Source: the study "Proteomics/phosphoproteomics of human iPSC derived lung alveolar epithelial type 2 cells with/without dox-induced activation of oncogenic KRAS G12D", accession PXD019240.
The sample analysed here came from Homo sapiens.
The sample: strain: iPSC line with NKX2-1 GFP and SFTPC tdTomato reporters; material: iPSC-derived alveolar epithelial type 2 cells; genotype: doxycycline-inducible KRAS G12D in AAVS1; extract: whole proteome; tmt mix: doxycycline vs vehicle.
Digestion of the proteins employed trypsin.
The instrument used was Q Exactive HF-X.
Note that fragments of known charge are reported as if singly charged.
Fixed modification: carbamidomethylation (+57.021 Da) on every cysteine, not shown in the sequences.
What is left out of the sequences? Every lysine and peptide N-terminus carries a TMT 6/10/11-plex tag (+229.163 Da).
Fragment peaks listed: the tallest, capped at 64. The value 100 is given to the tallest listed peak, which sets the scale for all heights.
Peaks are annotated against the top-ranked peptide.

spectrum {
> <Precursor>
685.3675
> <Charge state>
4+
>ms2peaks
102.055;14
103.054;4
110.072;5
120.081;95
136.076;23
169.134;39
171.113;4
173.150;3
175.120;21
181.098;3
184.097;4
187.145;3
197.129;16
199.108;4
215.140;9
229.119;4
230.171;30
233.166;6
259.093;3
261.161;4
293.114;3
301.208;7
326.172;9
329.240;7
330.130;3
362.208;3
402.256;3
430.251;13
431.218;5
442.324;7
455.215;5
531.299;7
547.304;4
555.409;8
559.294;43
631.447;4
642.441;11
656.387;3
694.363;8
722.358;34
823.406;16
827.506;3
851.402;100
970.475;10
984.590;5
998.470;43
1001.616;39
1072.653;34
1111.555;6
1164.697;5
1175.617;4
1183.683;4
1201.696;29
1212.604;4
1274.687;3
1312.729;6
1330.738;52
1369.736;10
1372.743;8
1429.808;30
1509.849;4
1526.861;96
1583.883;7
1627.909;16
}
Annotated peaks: imm(E) at 102.055, imm(F) at 120.081, imm(Y) at 136.076, int PV-CO at 169.134, int TP-CO at 171.113, y1 at 175.120, int TP-H2O at 181.098, int LT-CO at 187.145, int PV at 197.129, int TP at 199.108, int LT at 215.140, int VE at 229.119, intact tag at 230.171, int FL-CO at 233.166, int EE at 259.093, int FL at 261.161, int EY at 293.114, b1 at 301.208, int PVE at 326.172, int EEA at 330.130, int FLT at 362.208, a2 at 402.256, b2 at 430.251, int PVEE at 455.215, a3 at 531.299, y5 at 547.304, b3 at 559.294, a4 at 694.363, b4 at 722.358, a5 at 823.406, int PKGMLA at 827.506, b5 at 851.402, a6 at 970.475, y7-NH3 at 984.590, b6 at 998.470, y7 at 1001.616, y8 at 1072.653, b7 at 1111.555, y9-H2O at 1183.683, y9 at 1201.696, b8 at 1212.604, y10-H2O at 1312.729, y10 at 1330.738, precursor^2+ at 1369.736, y11 at 1429.808, y12 at 1526.861, y13 at 1627.909
First choice: AEEYEFLTPVEEAPKGMLAR (confidence 0.99)
Mods: only the fixed ones | Formula: C118[13C]8H198N26[15N]2O37S | Calculated monoisotopic mass: 2737.4402 Da | Share of listed intensity explained: 91% | Cleavages seen: 15 of 19 | Source protein: Rho GDP-dissociation inhibitor 1 (ARHGDIA, P52565) | Position in protein: 153-172 | Observed mass: 2737.441 Da | Stretches of unproven order: P14-K15, G16-A19